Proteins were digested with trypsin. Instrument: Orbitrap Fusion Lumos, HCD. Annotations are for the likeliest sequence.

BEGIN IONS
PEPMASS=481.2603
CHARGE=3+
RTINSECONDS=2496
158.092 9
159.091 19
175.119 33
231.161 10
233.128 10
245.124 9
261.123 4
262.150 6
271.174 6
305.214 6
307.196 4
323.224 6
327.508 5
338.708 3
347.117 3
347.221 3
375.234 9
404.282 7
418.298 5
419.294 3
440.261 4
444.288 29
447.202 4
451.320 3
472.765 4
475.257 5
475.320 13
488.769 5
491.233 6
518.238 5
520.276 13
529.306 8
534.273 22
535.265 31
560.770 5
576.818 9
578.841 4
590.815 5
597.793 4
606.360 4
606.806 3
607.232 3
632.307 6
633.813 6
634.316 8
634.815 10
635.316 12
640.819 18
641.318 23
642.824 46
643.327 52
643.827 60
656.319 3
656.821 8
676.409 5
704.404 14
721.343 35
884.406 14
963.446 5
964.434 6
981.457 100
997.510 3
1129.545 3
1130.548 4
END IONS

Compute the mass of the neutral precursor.
1440.759 Da, obtained as 3 × (m/z − 1.00728).

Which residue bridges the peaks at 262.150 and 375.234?
With a residue mass of 113.084, leucine or isoleucine (L/I) matches the gap of 113.084.

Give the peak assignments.
175.119: y1
262.150: y2
375.234: y3
535.265: y4
721.343: y5
884.406: y6
981.457: y7
491.233: y7++
231.161: b1++
534.273: b5++
590.815: b6++
158.092: y1-NH3
245.124: y2-NH3
518.238: y4-NH3
963.446: y7-H2O
964.434: y7-NH3
271.174: b2-NH3++
704.404: b3-NH3
475.257: precursor-H2O+++
233.128: internal PY-CO
261.123: internal PY
347.117: internal WC[Carbamidomethyl]
447.202: internal PYW
607.232: internal PYWC[Carbamidomethyl]
159.091: immonium W
305.214: intact tag

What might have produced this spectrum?
#1 [TMTpro]-RPYWC[Carbamidomethyl]ISR [firm, 99%]

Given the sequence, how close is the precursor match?
Theoretical m/z 481.2613; mass error -2.1 ppm.

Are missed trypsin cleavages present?
It has none.

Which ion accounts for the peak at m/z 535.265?
What appears at m/z 535.265 is y4, namely the last 4 residues (CISR), charge 1+.

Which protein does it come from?
Isoleucine--tRNA ligase, mitochondrial (IARS2, Q9NSE4), residues 517 to 524.